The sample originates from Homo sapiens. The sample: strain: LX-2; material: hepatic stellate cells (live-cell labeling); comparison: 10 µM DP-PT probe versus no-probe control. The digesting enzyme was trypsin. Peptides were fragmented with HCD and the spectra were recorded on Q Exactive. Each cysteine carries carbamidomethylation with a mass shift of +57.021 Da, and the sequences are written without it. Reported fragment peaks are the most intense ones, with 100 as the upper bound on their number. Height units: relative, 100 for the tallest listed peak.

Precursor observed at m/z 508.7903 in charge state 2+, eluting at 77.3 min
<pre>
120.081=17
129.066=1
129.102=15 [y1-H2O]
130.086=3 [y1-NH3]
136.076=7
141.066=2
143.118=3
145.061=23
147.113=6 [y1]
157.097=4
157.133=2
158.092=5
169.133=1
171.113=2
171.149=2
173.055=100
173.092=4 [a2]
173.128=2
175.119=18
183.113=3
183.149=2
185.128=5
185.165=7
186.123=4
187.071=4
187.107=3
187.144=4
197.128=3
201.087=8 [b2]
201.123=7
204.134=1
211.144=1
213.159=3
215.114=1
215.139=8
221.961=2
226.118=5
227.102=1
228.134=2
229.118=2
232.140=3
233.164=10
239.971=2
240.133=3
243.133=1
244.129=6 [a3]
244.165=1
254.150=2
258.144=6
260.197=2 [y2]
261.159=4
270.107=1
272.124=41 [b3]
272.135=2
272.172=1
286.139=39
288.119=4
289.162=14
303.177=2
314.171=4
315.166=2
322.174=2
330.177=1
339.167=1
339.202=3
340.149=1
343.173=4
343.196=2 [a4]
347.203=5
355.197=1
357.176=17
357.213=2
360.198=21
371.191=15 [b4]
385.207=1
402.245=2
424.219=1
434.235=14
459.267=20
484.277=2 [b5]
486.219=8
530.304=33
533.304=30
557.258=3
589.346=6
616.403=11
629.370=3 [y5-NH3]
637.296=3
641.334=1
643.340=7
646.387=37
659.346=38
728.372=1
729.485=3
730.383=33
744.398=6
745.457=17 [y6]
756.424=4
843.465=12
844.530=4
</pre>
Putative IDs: {"EAAVIICIK": "75%"}
Precursor neutral mass: 1015.566 Da